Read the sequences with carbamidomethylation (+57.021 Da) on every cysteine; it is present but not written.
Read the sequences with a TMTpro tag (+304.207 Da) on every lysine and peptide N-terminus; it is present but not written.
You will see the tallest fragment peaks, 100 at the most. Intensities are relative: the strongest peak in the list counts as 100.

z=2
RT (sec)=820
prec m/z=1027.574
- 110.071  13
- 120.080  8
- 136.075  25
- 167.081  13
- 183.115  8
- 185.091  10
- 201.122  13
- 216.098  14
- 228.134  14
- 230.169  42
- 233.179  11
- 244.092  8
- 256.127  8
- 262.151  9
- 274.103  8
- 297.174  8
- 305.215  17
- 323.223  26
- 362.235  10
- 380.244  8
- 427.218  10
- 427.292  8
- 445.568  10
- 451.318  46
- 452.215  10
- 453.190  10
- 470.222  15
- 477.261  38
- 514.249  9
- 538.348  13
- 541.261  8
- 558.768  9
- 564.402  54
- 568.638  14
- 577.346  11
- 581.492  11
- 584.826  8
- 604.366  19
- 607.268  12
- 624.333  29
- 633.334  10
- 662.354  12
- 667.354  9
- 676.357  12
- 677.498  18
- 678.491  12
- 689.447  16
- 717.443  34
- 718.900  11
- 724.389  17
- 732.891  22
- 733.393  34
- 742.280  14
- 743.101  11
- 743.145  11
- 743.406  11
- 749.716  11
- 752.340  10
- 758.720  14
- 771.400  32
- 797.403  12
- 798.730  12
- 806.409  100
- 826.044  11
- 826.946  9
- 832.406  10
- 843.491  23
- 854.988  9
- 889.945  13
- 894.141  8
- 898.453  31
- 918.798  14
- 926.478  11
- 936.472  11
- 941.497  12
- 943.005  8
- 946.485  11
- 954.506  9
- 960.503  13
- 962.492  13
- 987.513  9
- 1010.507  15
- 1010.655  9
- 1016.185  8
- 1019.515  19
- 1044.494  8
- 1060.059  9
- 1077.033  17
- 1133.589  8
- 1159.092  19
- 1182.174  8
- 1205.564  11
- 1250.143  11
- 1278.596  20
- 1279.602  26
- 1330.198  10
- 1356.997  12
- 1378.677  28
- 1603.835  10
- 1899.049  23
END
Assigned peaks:
451.318: y1
564.402: y2
1010.655: y6
362.235: b1
477.261: b2
624.333: b3
771.400: b4
1044.494: b7
1278.596: b9
1603.835: b12
743.406: a4
120.080: imm. F
136.075: imm. Y
305.215: cleaved tag
1279.602: b9 M+1
Candidates, best first:
- GDFFTGDAYVILK	99%
Mods: only the fixed ones | Formula: C85[13C]14H150N16[15N]4O26 | Explained intensity: 22% | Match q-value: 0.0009 | Cleavage: one end was not made by the enzyme

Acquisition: The sample under study is from Homo sapiens. Sample details: run type: fraction series; material: spinal cord tissue; extract: high-pH reversed-phase peptide fraction; fraction: 05. The protease used was trypsin. Run on Orbitrap Astral, fragmented with HCD.